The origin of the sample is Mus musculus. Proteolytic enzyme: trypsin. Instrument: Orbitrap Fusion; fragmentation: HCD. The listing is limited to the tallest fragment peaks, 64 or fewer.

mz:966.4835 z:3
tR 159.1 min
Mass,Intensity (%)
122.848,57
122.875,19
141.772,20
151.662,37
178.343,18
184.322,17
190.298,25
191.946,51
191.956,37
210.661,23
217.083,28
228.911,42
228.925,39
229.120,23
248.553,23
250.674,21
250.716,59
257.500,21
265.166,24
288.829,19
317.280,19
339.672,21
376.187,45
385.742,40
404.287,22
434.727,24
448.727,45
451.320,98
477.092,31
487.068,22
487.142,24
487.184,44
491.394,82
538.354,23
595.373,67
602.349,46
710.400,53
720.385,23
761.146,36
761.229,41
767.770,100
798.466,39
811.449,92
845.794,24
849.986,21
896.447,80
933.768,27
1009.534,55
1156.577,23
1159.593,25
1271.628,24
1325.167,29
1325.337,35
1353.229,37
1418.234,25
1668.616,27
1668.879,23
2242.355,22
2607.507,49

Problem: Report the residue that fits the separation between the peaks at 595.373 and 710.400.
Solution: That is a gap of 115.027, so it matches aspartate (D) (residue mass 115.027).

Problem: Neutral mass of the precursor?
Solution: The neutral mass is 2896.429 Da, from (m/z − 1.00728) × 3.

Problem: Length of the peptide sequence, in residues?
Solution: Length: 20 residues.

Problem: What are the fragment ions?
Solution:
- y1+, 451.320
- y5+, 811.449
- b5+, 896.447
- y3+, 595.373
- b6+, 1009.534
- y4+, 710.400
- b3-H3PO4+, 602.349
- internal-IFD, 376.187
- b5-H3PO4+, 798.466
- b8+, 1271.628
- y2+, 538.354
- b1+, 404.287

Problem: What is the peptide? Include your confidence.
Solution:
  [+304.2071]-VES[+79.9663]PVIFDLEDLDTETDGSK[+304.2071] | confident, 99%

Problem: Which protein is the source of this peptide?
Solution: DENN domain containing 4A (Dennd4a, E9Q8V6), residues 1115 to 1134.

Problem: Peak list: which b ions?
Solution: b1, b5, b6 and b8.